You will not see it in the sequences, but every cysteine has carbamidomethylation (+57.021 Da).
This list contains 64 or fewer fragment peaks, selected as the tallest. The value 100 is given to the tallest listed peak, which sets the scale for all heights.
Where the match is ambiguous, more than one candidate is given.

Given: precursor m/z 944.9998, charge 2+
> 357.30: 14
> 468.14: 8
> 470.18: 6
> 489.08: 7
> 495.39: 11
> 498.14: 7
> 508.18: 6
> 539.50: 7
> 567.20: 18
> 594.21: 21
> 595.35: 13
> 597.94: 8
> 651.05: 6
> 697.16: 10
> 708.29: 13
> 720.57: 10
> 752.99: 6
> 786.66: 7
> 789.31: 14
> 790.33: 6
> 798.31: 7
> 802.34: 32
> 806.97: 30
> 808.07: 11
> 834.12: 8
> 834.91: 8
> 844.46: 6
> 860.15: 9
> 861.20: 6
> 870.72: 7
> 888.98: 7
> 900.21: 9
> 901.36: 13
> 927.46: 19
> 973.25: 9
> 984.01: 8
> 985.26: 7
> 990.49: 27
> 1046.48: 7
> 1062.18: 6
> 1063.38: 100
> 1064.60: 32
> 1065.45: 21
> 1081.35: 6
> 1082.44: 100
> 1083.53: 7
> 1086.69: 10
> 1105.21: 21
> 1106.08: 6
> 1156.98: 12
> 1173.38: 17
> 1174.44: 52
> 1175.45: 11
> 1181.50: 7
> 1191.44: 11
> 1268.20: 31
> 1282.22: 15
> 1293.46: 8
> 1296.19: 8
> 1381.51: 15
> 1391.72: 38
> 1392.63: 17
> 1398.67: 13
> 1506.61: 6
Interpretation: LGDVISIQPCPDVKYGK (99%)
Mods: only the fixed ones
Calculated mass: 1887.9764 Da
Precursor error: +4.6 ppm
Matched intensity: 38%
Bonds covered: 7 of 16
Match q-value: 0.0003
Organism: Homo sapiens
Fragment matches:
- 470.18: a_5
- 495.39: y_4
- 498.14: b_5
- 567.20: b_6-H2O
- 594.21: y_5
- 789.31: y_7-NH3
- 790.33: y_7-NH3+i
- 798.31: a_8
- 802.34: y_14²⁺
- 860.15: y_15²⁺
- 1046.48: y_9-NH3
- 1063.38: y_9
- 1173.38: y_10-H2O
- 1174.44: y_10-NH3
- 1175.45: y_10-NH3+i
- 1191.44: y_10
- 1391.72: y_12
- 1392.63: y_12+i

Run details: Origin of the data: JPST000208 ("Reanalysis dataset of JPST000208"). Species: Homo sapiens. The sample: material: cultured cells; health: colorectal cancer; mixed cell lines: SW480 (non-metastatic) and SW620 (metastatic). The sample was digested using trypsin. Spectrometer: LTQ Orbitrap Velos. Low-resolution MS/MS; allow 0.5 m/z on fragment masses.